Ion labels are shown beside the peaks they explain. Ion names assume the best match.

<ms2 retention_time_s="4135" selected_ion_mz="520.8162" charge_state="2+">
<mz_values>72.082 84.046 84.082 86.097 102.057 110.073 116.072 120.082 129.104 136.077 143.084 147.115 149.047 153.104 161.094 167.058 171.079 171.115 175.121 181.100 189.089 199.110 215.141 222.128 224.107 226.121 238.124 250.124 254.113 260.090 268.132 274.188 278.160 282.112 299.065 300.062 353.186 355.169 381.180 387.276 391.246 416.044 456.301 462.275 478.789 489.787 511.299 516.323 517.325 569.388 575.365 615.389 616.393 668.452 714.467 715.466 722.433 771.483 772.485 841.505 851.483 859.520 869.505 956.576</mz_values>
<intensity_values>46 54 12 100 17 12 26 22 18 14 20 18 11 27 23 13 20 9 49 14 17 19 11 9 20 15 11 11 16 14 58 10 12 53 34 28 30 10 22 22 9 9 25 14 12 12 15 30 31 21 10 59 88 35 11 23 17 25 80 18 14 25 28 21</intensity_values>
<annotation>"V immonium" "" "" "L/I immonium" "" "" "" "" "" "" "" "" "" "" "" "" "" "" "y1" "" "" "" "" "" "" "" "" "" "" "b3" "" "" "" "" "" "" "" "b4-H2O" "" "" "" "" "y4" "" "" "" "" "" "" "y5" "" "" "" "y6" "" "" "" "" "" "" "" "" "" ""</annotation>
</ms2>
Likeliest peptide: DGSIVLPLAR - 0.80
Observed mass: 1039.618 Da

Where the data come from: Sample organism: Homo sapiens. Urea lysis, FASP trypsin digestion; nanoLC (EASY nLC 1200, 30 cm C18, 150 min gradient) on Q Exactive HF-X, data-dependent acquisition, HCD top 60. Recorded for this sample: strain: HK-2; material: cells; treatment: sodium oxalate. The sample was digested using trypsin. Method used for fragmentation: HCD.